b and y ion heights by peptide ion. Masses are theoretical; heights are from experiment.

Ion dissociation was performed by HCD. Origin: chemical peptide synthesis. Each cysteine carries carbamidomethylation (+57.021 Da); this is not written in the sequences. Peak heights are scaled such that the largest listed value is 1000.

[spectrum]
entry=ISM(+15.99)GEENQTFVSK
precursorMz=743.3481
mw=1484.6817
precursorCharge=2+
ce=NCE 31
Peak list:
147.113/370 "y1", 201.123/100 "b2", 234.145/880 "y2", 333.213/350 "y3", 480.282/330 "y4", 534.223/40 "b5", 581.329/290 "y5", 643.290/150 "y11²⁺",
709.388/110 "y6", 823.431/370 "y7", 905.367/70 "b8", 952.473/420 "y8", 1081.516/190 "y9", 1138.537/1000 "y10", 1285.573/140 "y11", 1372.605/80 "y12"

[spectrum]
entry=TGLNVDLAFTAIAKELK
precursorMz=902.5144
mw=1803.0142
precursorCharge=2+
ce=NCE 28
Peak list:
147.113/70 "y1", 159.076/50 "b2", 260.197/100 "y2", 272.160/90 "b3", 386.203/300 "b4", 389.239/80 "y3", 485.272/290 "b5", 517.334/110 "y4",
588.372/190 "y5", 600.299/170 "b6", 660.382/60 "y12²⁺", 701.456/80 "y6", 709.916/50 "y13²⁺", 713.383/130 "b7", 766.938/330 "y14²⁺", 772.493/150 "y7",
772.920/40 "b15²⁺", 784.420/120 "b8", 823.480/140 "y15²⁺", 851.991/40 "y16²⁺", 873.540/280 "y8", 931.488/50 "b9", 1020.609/590 "y9", 1091.646/710 "y10",
1103.573/30 "b11", 1204.730/420 "y11", 1319.757/1000 "y12", 1418.825/290 "y13", 1532.868/150 "y14", 1544.832/90 "b15", 1657.916/40 "b16"

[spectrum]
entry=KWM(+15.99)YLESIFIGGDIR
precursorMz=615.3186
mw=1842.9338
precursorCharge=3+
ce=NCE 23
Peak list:
175.119/20 "y1", 288.203/160 "y2", 315.682/140 "y6²⁺", 389.216/140 "y7²⁺", 460.251/170 "y4", 462.217/20 "b3", 477.723/70 "b7²⁺", 517.273/1000 "y5",
534.265/100 "b8²⁺", 607.799/200 "b9²⁺", 625.280/30 "b4", 630.357/410 "y6", 664.341/50 "b10²⁺", 692.852/30 "b11²⁺", 738.364/40 "b5", 777.425/410 "y7",
867.407/60 "b6", 954.439/170 "b7", 977.541/20 "y9", 1067.523/340 "b8", 1214.591/230 "b9"

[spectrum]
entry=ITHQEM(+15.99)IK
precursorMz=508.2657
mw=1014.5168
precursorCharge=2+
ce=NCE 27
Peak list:
147.113/60 "y1", 215.139/90 "b2", 260.197/10 "y2", 352.198/70 "b3", 378.671/30 "b6²⁺", 401.200/1000 "y6²⁺", 407.232/40 "y3", 451.724/590 "y7²⁺",
480.257/30 "b4", 536.275/60 "y4", 609.299/30 "b5", 664.333/200 "y5", 756.334/30 "b6", 801.392/250 "y6", 869.419/40 "b7", 902.440/50 "y7"

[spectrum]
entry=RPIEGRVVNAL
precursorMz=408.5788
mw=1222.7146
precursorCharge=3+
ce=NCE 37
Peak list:
132.102/720 "y1", 203.139/90 "y2", 254.161/240 "b2", 355.209/570 "b6²⁺", 367.245/160 "b3", 404.743/190 "b7²⁺", 454.277/270 "b8²⁺", 496.288/100 "b4",
511.299/1000 "b9²⁺", 546.817/60 "b10²⁺", 553.309/90 "b5", 1021.590/40 "b9"

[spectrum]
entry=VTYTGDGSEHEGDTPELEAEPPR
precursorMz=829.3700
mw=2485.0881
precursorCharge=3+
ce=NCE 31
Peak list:
175.119/110 "y1", 185.116/10 "y3²⁺", 201.123/340 "b2", 272.172/40 "y2", 364.187/20 "b3", 369.224/1000 "y3", 465.234/30 "b4", 498.267/130 "y4",
519.267/100 "y9²⁺", 569.304/430 "y5", 698.347/350 "y6", 788.866/210 "y14²⁺", 811.431/320 "y7", 838.340/10 "b16²⁺", 853.387/20 "y15²⁺", 896.903/40 "y16²⁺",
925.414/220 "y17²⁺", 940.473/110 "y8", 982.927/40 "y18²⁺", 1011.438/350 "y19²⁺", 1037.526/520 "y9", 1047.438/10 "b10", 1061.962/380 "y20²⁺", 1138.574/280 "y10",
1143.493/320 "y21²⁺", 1176.480/20 "b11", 1194.017/100 "y22²⁺", 1253.601/50 "y11", 1310.622/330 "y12", 1348.529/30 "b13", 1439.665/220 "y13", 1449.576/40 "b14",
1576.724/70 "y14", 1675.672/20 "b16", 1917.798/20 "b18"

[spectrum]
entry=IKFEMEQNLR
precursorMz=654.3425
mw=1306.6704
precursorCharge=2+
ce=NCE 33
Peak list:
175.119/90 "y1", 242.186/150 "b2", 288.203/20 "y2", 389.255/70 "b3", 402.246/20 "y3", 518.297/10 "b4", 530.305/80 "y4", 597.800/340 "y9²⁺",
659.347/120 "y5", 790.388/240 "y6", 919.430/310 "y7", 1066.499/1000 "y8", 1194.594/20 "y9"

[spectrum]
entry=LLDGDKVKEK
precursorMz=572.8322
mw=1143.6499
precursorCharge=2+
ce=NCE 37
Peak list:
147.113/260 "y1", 227.175/290 "b2", 276.155/140 "y2", 404.250/380 "y3", 459.748/250 "y8²⁺", 503.319/240 "y4", 514.251/100 "b5", 516.290/290 "y9²⁺",
631.414/260 "y5", 803.462/490 "y7", 918.489/1000 "y8", 1031.573/260 "y9"

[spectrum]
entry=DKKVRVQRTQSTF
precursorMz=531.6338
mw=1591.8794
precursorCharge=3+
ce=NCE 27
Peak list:
166.086/130 "y1", 244.129/104 "b2", 267.134/26 "y2", 372.224/13 "b3", 561.804/39 "y9²⁺", 611.339/299 "y10²⁺", 620.368/26 "b10²⁺", 663.884/39 "b11²⁺",
675.386/1000 "y11²⁺", 714.408/143 "b12²⁺"

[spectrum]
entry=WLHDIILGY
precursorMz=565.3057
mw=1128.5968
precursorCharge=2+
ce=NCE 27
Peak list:
182.081/680 "y1", 239.103/1000 "y2", 333.174/10 "b5²⁺", 352.187/190 "y3", 389.716/30 "b6²⁺", 437.230/50 "b3", 465.271/20 "y4", 552.257/150 "b4",
665.341/410 "b5", 778.425/800 "b6", 891.509/490 "b7", 948.530/280 "b8"

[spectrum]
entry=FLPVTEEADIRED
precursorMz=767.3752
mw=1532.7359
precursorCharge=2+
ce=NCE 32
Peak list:
261.160/130 "b2", 358.213/40 "b3", 419.188/90 "y3", 532.273/470 "y4", 539.238/20 "y9²⁺", 637.299/530 "y11²⁺", 647.299/100 "y5", 693.841/30 "y12²⁺",
718.337/170 "y6", 847.379/250 "y7", 976.422/230 "y8", 1077.469/1000 "y9", 1176.538/220 "y10", 1273.591/490 "y11"

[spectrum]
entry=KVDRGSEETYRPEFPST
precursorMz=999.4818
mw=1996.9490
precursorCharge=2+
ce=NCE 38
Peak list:
207.098/210 "y2", 228.171/90 "b2", 304.150/1000 "y3", 343.198/190 "b3", 451.219/310 "y4", 499.299/380 "b4", 501.746/90 "b9²⁺", 556.320/50 "b5",
583.278/50 "b10²⁺", 643.352/50 "b6", 661.328/440 "b11²⁺", 677.314/210 "y6", 678.309/70 "y11²⁺", 709.855/80 "b12²⁺", 772.395/240 "b7", 774.376/640 "b13²⁺",
828.387/560 "y14²⁺", 833.415/90 "y7", 847.910/100 "b14²⁺", 901.437/330 "b8", 939.953/150 "b16²⁺", 996.479/90 "y8", 1002.485/130 "b9", 1097.526/230 "y9",
1165.548/100 "b10", 1226.569/120 "y10", 1499.665/90 "y13"

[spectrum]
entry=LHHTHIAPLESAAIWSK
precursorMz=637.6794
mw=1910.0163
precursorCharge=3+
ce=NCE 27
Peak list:
147.113/70 "y1", 234.145/100 "y2", 251.150/310 "b2", 313.662/180 "b5²⁺", 370.204/300 "b6²⁺", 388.209/60 "b3", 405.722/670 "b7²⁺", 420.224/160 "y3",
454.248/160 "b8²⁺", 489.257/60 "b4", 510.791/110 "b9²⁺", 533.308/90 "y4", 551.301/1000 "y10²⁺", 575.312/190 "b10²⁺", 586.819/170 "y11²⁺", 604.345/130 "y5",
618.828/50 "b11²⁺", 626.316/250 "b5", 654.346/30 "b12²⁺", 675.382/110 "y6", 689.865/120 "b13²⁺", 711.891/30 "y13²⁺", 739.400/130 "b6", 762.414/320 "y7",
810.437/540 "b7", 830.944/330 "y15²⁺", 891.457/400 "y8", 899.473/50 "y16²⁺", 1004.541/180 "y9", 1020.574/20 "b9", 1101.594/550 "y10", 1172.631/140 "y11"

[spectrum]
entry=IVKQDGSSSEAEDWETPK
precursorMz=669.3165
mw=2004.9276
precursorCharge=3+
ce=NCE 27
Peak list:
147.113/95 "y1", 213.160/347 "b2", 244.166/547 "y2", 345.213/379 "y3", 364.701/32 "b7²⁺", 408.217/21 "b8²⁺", 451.733/42 "b9²⁺", 452.706/21 "y7²⁺",
469.313/32 "b4", 474.256/158 "y4", 488.225/74 "y8²⁺", 516.254/316 "b10²⁺", 551.772/158 "b11²⁺", 584.340/53 "b5", 641.362/32 "b6", 660.335/411 "y5",
673.807/74 "b13²⁺", 728.394/137 "b7", 775.362/748 "y6", 815.426/116 "b8", 831.368/32 "b15²⁺", 881.892/32 "b16²⁺", 897.395/705 "y16²⁺", 902.458/116 "b9",
904.405/853 "y7", 946.929/179 "y17²⁺", 975.442/1000 "y8", 1031.500/147 "b10", 1102.537/63 "b11", 1104.484/253 "y9", 1191.516/179 "y10", 1278.548/32 "y11",
1346.607/53 "b13"